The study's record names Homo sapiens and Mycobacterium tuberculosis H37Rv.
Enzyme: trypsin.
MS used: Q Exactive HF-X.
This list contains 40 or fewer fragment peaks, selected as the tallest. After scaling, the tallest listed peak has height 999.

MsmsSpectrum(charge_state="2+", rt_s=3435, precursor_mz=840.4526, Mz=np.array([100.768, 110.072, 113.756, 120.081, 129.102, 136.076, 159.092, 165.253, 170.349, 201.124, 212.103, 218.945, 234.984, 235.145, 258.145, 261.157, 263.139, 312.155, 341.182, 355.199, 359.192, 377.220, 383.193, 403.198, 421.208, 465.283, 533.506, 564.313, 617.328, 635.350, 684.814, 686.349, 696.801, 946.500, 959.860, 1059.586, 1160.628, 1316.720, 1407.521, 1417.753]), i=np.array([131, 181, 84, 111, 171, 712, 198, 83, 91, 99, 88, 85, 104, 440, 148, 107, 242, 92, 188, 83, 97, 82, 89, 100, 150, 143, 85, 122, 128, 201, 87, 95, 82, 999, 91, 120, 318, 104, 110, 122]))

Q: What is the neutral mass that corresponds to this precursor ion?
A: 1678.891 Da; that is (m/z − 1.00728) times 2.

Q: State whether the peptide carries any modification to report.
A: No reportable modification.

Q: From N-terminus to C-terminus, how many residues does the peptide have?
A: It has 16 residues.

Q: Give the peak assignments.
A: {"946.50": "y9", "136.08": "immonium Y", "235.15": "a2", "1160.63": "y11", "263.14": "b2", "635.35": "y6", "129.10": "y1-H2O", "421.21": "b4", "258.15": "internal-VTG", "564.31": "y5", "1059.59": "y10", "120.08": "immonium F", "261.16": "y2", "1316.72": "y13", "403.20": "b4-H2O", "201.12": "internal-VT", "359.19": "internal-TGVT", "312.16": "internal-PVD", "383.19": "internal-PVDA"}

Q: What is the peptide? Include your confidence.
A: YVTGVTLPVDAGFVNK - 0.99

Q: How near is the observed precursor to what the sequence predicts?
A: Computed m/z 840.4538, giving -1.4 ppm error.